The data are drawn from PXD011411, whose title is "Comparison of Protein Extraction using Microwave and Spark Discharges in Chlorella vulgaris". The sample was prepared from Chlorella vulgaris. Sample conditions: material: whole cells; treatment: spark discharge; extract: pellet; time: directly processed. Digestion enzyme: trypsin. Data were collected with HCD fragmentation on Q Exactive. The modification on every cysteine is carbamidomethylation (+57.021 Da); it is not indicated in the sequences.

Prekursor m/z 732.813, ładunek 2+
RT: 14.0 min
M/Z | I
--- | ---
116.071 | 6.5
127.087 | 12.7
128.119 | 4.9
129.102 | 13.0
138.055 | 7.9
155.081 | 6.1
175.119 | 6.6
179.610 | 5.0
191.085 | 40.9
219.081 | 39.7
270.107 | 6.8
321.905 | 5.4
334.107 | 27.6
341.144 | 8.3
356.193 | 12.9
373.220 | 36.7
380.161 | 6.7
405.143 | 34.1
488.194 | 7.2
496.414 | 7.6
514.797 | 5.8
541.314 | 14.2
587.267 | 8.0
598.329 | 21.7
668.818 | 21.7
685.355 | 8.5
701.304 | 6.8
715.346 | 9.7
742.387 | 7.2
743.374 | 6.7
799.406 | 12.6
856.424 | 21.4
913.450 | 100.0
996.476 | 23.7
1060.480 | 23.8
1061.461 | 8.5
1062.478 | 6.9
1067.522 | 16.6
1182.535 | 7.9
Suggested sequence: M[Oxidation]ADAM[Oxidation]GGGGSGPAPTR
Confidence: 99%
Elemental formula: C56H93N19O23S2; Calculated monoisotopic mass: 1463.6133 Da; Observed mass: 1463.611 Da; Order not fixed by the main ion series: M1-A2, P12-A13, P14-T15
Fragment ions: b2-CH4SO+ 155.081; y1+ 175.119; a2+ 191.085; b2+ 219.081; b3-CH4SO+ 270.107; b3+ 334.107; b4-CH4SO+ 341.144; y3-NH3+ 356.193; y3+ 373.220; b4+ 405.143; y5+ 541.314; y6+ 598.329; y7+ 685.355; y8+ 742.387; y9+ 799.406; y10+ 856.424; y11+ 913.450; y12+ 1060.480; y13-CH4SO+ 1067.522